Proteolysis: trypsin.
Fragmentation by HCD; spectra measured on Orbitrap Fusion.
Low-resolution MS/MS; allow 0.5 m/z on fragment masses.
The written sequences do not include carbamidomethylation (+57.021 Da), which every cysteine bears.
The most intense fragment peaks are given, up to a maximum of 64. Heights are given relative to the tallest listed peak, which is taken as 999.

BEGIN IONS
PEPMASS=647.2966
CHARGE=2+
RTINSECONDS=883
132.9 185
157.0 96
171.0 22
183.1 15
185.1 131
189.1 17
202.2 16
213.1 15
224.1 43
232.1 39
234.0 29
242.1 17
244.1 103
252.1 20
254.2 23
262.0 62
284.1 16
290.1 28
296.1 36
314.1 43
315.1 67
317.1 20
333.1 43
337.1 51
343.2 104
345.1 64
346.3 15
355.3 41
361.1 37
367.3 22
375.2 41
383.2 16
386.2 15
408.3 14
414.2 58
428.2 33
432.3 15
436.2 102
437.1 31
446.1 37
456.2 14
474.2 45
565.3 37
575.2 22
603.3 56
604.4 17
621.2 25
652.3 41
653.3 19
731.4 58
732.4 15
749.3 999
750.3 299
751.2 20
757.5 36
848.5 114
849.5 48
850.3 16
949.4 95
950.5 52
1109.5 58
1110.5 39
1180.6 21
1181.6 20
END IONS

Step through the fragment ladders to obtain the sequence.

From precursor m/z 647.2966 and charge 2+, the neutral mass comes to 1292.579 Da.

Stepping through the y ions from the C-terminus, beginning from water plus a proton (19.018):
y? 436.2: +417.2 = a stretch that the mass alone does not identify
y? 565.3: +129.1 = E
y? 652.3: +87.0 = S
y? 749.3: +97.0 = P
y? 848.5: +99.2 = V
y? 949.4: +100.9 = T
y? 1109.5: +160.1 = C(+57.02)
y? 1180.6: +71.1 = A
Taking the last y ion from MH+ leaves 113.0 = L/I

The b series is read from the N-terminus and starts from a proton (1.007):
b2 185.1: +184.1 = tentatively A + L/I, or P + S, order unknown
b3 345.1: +160.0 = C(+57.02)
b4 446.1: +101.0 = T

From these steps alone: LACTVPSE[417.2 Da]. Leu and Ile weigh the same, so both are written L.

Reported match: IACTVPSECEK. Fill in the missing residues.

C[+57.0215]EK accounts for the 417.2 gap (calc. 417.168).
Calculated mass 1292.574 Da; observed 1292.579 Da.

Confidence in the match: 99%
Interpreted peaks:
157.0 a2+
185.1 b2+
317.1 a3+
345.1 b3+
375.2 y6++
428.2 b4-H2O+
436.2 y3+
437.1 y3+ 13C
446.1 b4+
565.3 y4+
652.3 y5+
653.3 y5+ 13C
731.4 y6-H2O+
749.3 y6+
750.3 y6+ 13C
848.5 y7+
849.5 y7+ 13C
949.4 y8+
950.5 y8+ 13C
1109.5 y9+
1110.5 y9+ 13C
1180.6 y10+